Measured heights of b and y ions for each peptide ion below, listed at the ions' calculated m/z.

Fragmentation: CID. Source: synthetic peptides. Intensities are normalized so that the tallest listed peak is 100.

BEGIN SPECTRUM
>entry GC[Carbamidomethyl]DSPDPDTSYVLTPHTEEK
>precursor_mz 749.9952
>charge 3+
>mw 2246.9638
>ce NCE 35
1053.557  1 = y(9)
1015.963  56 = y(18)++
986.915  3 = b(18)++
958.450  31 = y(17)++
954.489  4 = y(8)
914.934  100 = y(16)++
866.407  5 = y(15)++
841.405  6 = y(7)
808.894  21 = y(14)++
740.357  7 = y(6)
702.854  1 = y(12)++
632.198  3 = b(6)
421.206  4 = y(7)++
420.118  12 = b(4)
370.682  1 = y(6)++
333.086  3 = b(3)
218.059  1 = b(2)
END SPECTRUM

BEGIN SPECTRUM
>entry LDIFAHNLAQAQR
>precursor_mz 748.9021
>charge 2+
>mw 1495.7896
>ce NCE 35
1322.685  6 = b(12)
1194.627  5 = b(11)
1155.602  10 = y(10)
1123.589  8 = b(10)
1008.533  36 = y(9)
995.531  10 = b(9)
937.496  72 = y(8)
924.494  14 = b(8)
811.410  13 = b(7)
800.437  63 = y(7)
697.367  23 = b(6)
692.360  8 = y(12)++
686.394  26 = y(6)
634.847  100 = y(11)++
578.305  23 = y(10)++
573.310  31 = y(5)
560.308  5 = b(5)
504.770  11 = y(9)++
502.273  13 = y(4)
489.271  2 = b(4)
469.252  23 = y(8)++
374.215  8 = y(3)
342.202  4 = b(3)
303.178  3 = y(2)
END SPECTRUM

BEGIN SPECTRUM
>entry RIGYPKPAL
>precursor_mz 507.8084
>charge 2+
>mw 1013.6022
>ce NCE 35
858.508  1 = y(8)
715.425  100 = b(6)
587.330  3 = b(5)
525.340  3 = y(5)
490.277  26 = b(4)
442.261  29 = b(8)++
428.287  5 = y(4)
406.742  19 = b(7)++
327.214  1 = b(3)
300.192  44 = y(3)
203.139  2 = y(2)
END SPECTRUM

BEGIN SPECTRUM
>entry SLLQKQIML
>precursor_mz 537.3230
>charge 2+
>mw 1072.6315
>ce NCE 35
942.544  19 = b(8)
873.523  10 = y(7)
811.504  54 = b(7)
760.439  14 = y(6)
698.420  6 = b(6)
632.380  11 = y(5)
570.361  2 = b(5)
504.285  3 = y(4)
471.776  100 = b(8)++
442.266  8 = b(4)
437.265  36 = y(7)++
406.255  12 = b(7)++
376.226  3 = y(3)
314.207  6 = b(3)
263.142  24 = y(2)
201.123  6 = b(2)
END SPECTRUM

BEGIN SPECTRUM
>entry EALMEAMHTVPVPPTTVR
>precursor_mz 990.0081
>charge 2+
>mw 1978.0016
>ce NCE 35
1804.897  2 = b(17)
1534.805  2 = y(14)
1406.681  4 = b(13)
1405.762  5 = y(13)
1334.725  7 = y(12)
1309.628  36 = b(12)
1210.559  1 = b(11)
1203.684  27 = y(11)
1113.507  31 = b(10)
1066.625  26 = y(10)
1014.438  15 = b(9)
965.578  22 = y(9)
925.487  51 = y(17)++
913.391  16 = b(8)
902.952  1 = b(17)++
889.968  4 = y(16)++
866.509  100 = y(8)
853.418  2 = b(16)++
833.426  5 = y(15)++
802.894  1 = b(15)++
776.332  6 = b(7)
769.457  2 = y(7)
767.906  2 = y(14)++
752.370  2 = b(14)++
703.385  1 = y(13)++
670.388  59 = y(6)
645.291  4 = b(6)
574.254  2 = b(5)
573.336  4 = y(5)
314.171  1 = b(3)
END SPECTRUM

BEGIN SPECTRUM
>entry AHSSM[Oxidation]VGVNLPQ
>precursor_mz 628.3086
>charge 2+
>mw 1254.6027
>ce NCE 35
1109.541  3 = b(11)
1012.488  100 = b(10)
899.404  12 = b(9)
785.361  16 = b(8)
726.414  4 = y(7)
686.293  3 = b(7)
592.790  8 = y(11)++
570.325  5 = y(5)
555.274  14 = b(11)++
530.203  4 = b(5)
506.748  8 = b(10)++
471.256  7 = y(4)
357.213  8 = y(3)
315.139  1 = b(6)++
244.129  58 = y(2)
END SPECTRUM

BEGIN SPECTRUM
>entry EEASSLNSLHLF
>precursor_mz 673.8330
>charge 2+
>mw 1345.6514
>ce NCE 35
1181.580  8 = b(11)
1088.573  22 = y(10)
1068.496  5 = b(10)
1017.536  31 = y(9)
931.437  28 = b(9)
930.504  48 = y(8)
843.472  50 = y(7)
818.353  5 = b(8)
731.321  37 = b(7)
730.388  100 = y(6)
617.278  31 = b(6)
616.345  76 = y(5)
609.312  5 = y(11)++
591.293  63 = b(11)++
544.790  24 = y(10)++
534.751  11 = b(10)++
529.313  24 = y(4)
509.272  40 = y(9)++
504.194  5 = b(5)
465.756  2 = y(8)++
422.240  1 = y(7)++
417.162  12 = b(4)
416.229  56 = y(3)
330.130  7 = b(3)
279.170  14 = y(2)
259.092  10 = b(2)
END SPECTRUM

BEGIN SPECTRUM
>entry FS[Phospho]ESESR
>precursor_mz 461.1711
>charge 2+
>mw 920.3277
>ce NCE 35
774.267  18 = y(6)
747.223  3 = b(6)
660.191  14 = b(5)
607.268  51 = y(5)
531.149  5 = b(4)
478.226  47 = y(4)
444.117  26 = b(3)
391.194  13 = y(3)
387.637  2 = y(6)++
315.074  30 = b(2)
304.138  4 = y(5)++
262.151  100 = y(2)
175.119  10 = y(1)
END SPECTRUM

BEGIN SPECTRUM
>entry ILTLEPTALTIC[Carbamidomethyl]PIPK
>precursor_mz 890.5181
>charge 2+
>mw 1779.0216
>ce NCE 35
1553.861  2 = y(14)
1536.871  6 = b(14)
1452.813  2 = y(13)
1339.729  13 = y(12)
1326.734  3 = b(12)
1210.686  100 = y(11)
1166.703  3 = b(11)
1113.634  2 = y(10)
1053.619  2 = b(10)
1012.586  3 = y(9)
952.571  5 = b(9)
941.549  10 = y(8)
839.487  5 = b(8)
828.465  13 = y(7)
777.434  6 = y(14)++
768.450  3 = b(7)
727.417  6 = y(6)
726.910  1 = y(13)++
670.368  1 = y(12)++
614.333  13 = y(5)
605.847  4 = y(11)++
570.350  14 = b(5)
454.302  3 = y(4)
441.307  2 = b(4)
328.223  2 = b(3)
END SPECTRUM

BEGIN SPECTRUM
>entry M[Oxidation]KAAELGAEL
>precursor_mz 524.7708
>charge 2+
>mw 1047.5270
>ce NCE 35
917.440  11 = b(9)
788.397  25 = b(8)
773.404  2 = y(8)
717.360  5 = b(7)
702.367  1 = y(7)
660.339  11 = b(6)
631.330  6 = y(6)
547.254  7 = b(5)
502.287  17 = y(5)
459.223  100 = b(9)++
451.253  11 = y(9)++
418.212  8 = b(4)
394.702  17 = b(8)++
389.203  4 = y(4)
359.184  2 = b(7)++
347.175  2 = b(3)
332.182  2 = y(3)
276.138  2 = b(2)
261.145  6 = y(2)
END SPECTRUM